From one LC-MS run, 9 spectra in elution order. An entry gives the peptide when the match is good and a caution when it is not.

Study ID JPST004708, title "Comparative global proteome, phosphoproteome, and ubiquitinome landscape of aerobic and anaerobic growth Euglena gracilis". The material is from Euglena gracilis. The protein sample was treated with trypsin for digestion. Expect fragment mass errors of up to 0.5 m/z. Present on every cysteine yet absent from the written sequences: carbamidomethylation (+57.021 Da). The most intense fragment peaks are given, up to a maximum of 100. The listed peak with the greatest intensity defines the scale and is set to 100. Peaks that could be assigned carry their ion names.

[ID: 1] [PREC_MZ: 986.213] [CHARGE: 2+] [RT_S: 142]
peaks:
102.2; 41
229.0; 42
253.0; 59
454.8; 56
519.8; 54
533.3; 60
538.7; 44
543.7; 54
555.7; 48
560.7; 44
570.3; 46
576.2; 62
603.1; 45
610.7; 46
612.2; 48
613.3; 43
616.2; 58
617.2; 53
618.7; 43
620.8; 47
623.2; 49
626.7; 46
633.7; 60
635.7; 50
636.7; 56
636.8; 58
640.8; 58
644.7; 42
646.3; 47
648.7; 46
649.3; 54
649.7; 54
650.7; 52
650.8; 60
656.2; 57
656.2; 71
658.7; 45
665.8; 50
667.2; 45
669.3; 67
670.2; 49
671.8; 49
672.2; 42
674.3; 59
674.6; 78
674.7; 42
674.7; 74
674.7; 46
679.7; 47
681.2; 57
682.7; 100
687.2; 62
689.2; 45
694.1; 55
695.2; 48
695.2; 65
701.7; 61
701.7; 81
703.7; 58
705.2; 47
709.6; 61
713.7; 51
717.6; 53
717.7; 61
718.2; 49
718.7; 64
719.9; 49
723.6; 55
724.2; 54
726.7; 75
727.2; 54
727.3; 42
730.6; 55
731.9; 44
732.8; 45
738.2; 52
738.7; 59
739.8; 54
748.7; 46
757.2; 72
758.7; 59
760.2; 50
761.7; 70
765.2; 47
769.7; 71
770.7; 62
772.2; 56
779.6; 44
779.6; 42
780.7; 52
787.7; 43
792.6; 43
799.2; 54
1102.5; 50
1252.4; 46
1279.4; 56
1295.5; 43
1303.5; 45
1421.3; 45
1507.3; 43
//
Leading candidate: unassigned

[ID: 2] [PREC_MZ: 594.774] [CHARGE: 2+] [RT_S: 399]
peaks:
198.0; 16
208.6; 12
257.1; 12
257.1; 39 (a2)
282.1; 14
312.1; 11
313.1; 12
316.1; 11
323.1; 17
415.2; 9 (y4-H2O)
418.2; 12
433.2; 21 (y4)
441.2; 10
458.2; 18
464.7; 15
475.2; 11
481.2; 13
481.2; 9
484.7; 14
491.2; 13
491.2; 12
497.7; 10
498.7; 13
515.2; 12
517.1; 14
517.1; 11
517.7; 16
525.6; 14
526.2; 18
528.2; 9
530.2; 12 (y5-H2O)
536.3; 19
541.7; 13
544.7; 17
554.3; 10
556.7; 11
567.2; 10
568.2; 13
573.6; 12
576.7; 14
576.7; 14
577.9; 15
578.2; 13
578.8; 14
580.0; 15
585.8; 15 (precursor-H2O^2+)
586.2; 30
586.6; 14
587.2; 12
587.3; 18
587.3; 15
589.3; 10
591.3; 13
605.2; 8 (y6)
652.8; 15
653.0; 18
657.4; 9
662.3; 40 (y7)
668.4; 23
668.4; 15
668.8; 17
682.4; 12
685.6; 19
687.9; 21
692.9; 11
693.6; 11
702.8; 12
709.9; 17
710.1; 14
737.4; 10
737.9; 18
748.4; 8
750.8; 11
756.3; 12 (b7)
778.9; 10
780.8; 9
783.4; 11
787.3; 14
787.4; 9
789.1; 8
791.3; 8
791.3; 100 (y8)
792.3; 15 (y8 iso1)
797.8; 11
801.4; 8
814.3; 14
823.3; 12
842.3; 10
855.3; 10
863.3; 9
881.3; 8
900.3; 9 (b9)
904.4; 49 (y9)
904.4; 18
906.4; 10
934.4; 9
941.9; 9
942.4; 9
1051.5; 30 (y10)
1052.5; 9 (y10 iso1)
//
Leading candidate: HFIEGGDSGNR
Confidence in the match: very likely, 95%
Could also be: nothing close

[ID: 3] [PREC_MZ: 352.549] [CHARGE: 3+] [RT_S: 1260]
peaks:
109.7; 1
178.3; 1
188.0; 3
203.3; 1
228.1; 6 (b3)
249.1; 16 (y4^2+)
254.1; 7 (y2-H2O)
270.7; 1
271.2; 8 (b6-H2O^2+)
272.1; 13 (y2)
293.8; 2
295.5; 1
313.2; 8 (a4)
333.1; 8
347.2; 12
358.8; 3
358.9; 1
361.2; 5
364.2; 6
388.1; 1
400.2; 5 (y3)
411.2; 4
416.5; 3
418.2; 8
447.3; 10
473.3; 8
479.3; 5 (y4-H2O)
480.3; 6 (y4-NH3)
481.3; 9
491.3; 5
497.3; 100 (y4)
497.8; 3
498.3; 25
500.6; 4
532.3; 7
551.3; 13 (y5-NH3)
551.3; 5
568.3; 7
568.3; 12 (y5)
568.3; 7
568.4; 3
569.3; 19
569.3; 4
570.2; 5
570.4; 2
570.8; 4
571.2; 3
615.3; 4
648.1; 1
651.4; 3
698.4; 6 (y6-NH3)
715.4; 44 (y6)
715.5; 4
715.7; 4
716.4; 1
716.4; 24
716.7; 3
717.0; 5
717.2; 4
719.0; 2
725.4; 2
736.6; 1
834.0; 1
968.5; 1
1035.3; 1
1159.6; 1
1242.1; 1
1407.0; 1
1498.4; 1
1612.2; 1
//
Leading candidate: LGGIFAPKPR
Confidence in the match: very likely, 95%
Could also be: nothing close

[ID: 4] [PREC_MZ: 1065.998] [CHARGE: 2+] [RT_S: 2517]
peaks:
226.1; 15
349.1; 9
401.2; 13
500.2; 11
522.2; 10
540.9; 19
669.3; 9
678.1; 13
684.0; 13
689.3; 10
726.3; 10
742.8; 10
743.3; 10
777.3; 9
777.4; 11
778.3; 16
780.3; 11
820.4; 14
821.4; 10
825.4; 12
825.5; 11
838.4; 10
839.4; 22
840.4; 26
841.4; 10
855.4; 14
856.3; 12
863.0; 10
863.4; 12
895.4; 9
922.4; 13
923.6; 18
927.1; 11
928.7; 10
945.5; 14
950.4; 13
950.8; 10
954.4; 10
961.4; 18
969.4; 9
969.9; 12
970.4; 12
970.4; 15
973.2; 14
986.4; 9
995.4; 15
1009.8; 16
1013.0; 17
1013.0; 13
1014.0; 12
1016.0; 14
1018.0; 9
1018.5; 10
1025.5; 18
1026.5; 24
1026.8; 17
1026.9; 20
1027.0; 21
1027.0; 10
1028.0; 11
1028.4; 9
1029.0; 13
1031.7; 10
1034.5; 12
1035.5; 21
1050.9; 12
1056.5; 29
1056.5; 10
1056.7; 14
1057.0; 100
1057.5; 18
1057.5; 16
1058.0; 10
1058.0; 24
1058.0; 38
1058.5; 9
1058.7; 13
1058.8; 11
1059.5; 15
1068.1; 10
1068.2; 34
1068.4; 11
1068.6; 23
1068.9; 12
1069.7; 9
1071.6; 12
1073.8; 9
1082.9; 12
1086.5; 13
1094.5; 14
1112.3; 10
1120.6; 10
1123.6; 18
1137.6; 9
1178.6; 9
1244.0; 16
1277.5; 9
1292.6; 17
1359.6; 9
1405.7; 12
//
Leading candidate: unknown

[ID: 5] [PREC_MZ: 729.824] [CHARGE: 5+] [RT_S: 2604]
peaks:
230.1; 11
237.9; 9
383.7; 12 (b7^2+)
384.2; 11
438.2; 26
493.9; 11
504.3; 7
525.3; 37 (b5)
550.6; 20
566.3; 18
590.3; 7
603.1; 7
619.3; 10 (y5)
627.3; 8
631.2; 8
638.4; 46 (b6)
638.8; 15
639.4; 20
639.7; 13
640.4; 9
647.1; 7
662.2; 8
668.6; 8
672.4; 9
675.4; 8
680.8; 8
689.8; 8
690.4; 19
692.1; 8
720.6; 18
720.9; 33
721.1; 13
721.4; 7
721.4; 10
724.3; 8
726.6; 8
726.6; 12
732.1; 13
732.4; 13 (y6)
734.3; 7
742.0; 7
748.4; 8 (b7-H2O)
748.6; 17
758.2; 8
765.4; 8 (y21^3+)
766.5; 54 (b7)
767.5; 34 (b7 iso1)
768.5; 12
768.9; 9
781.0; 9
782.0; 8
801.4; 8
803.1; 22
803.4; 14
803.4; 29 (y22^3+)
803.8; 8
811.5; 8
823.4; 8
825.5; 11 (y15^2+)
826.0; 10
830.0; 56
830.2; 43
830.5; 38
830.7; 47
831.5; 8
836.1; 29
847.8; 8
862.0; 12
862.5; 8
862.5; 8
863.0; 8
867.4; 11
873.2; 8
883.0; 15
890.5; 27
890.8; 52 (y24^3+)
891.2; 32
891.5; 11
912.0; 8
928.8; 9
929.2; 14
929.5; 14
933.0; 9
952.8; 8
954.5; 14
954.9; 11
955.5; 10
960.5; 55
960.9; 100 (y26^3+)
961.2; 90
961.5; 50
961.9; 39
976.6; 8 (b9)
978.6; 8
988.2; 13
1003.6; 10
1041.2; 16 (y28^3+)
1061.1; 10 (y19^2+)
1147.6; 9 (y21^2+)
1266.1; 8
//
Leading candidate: SLKPVLQPLYVNTAKEVDIGHGKRAVVIFSPLR
Confidence in the match: near certain, 98%
Could also be: nothing close

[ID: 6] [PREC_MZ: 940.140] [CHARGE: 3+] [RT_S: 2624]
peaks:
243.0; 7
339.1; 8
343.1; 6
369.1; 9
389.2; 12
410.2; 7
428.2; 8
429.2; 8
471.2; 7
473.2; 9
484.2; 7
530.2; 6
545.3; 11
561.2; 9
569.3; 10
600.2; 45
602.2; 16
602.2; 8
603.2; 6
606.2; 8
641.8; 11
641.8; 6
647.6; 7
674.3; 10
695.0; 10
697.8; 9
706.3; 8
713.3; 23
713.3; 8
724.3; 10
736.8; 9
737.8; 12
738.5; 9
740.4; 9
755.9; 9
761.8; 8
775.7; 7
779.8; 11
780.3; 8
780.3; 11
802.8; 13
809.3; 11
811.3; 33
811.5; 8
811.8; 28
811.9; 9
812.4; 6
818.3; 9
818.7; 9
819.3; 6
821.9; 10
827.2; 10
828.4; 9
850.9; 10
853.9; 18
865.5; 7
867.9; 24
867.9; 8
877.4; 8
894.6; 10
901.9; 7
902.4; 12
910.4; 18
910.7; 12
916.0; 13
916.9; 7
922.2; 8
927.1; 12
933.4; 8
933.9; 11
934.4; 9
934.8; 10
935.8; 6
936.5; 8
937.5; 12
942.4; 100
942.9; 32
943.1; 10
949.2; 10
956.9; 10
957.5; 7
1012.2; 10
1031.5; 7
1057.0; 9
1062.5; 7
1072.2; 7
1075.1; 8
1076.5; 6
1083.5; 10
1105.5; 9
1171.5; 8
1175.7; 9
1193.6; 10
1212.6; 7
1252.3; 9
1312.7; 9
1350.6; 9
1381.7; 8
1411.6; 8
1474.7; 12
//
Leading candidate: none found

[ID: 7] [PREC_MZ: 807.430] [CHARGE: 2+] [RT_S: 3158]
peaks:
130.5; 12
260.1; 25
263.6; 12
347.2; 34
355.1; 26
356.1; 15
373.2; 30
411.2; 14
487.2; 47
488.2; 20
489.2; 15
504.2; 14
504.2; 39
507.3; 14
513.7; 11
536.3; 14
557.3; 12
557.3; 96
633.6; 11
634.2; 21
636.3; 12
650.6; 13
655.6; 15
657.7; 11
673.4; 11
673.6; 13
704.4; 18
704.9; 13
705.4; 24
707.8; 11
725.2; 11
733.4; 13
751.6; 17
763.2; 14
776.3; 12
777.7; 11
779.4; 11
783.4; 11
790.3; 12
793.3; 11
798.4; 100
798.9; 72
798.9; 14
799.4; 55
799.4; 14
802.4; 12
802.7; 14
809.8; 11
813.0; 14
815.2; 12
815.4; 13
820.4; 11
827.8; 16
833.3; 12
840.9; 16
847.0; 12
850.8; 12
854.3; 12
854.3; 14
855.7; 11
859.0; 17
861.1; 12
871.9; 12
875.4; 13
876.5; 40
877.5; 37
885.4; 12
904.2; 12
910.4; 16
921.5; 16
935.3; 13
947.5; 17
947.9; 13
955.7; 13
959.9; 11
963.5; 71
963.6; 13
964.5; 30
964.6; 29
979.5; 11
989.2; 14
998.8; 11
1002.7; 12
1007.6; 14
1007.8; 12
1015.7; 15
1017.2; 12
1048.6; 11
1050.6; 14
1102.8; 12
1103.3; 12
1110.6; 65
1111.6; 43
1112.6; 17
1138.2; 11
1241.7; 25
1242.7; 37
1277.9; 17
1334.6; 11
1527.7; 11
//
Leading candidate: unassigned

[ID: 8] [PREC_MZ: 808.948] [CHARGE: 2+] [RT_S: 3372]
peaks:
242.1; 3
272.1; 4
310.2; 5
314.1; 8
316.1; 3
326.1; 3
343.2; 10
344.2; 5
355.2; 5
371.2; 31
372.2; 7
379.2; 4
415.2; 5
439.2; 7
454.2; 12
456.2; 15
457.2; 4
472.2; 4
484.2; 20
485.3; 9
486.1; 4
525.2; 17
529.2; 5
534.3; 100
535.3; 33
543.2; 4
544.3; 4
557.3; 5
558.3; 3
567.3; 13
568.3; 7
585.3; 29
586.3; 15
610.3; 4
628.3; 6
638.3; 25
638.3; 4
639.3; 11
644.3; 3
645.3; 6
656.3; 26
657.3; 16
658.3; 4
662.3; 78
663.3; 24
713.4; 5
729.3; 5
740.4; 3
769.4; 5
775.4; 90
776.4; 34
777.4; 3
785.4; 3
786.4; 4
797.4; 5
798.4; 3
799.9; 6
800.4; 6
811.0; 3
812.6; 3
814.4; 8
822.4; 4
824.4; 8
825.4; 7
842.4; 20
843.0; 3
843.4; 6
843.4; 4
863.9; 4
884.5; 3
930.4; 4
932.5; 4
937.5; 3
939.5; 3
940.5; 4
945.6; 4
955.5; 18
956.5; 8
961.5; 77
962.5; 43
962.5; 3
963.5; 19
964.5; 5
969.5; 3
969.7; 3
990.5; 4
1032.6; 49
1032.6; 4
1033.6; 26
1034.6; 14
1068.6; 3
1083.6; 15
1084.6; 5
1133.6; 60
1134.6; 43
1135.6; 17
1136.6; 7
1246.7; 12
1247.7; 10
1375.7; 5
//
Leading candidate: no peptide assigned

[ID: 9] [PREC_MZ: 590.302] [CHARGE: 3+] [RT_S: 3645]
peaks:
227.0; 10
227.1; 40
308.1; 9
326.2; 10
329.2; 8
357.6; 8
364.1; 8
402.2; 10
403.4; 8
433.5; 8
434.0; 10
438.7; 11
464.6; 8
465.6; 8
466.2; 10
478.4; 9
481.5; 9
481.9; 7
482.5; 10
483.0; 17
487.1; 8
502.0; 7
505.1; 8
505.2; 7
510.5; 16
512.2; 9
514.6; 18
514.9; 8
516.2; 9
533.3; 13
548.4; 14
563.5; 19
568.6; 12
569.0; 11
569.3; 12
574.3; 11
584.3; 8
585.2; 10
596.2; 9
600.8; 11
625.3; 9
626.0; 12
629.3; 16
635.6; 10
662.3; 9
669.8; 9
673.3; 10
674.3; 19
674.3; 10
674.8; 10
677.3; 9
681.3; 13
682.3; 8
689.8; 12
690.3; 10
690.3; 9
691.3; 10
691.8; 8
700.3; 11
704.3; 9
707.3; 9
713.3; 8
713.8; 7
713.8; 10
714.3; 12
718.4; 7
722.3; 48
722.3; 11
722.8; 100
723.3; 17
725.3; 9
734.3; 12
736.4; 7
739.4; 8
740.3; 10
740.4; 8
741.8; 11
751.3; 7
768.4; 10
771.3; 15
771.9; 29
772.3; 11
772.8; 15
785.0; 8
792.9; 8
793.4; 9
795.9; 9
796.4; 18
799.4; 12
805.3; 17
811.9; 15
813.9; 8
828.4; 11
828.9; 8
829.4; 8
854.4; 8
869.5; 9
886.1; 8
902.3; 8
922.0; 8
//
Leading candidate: unknown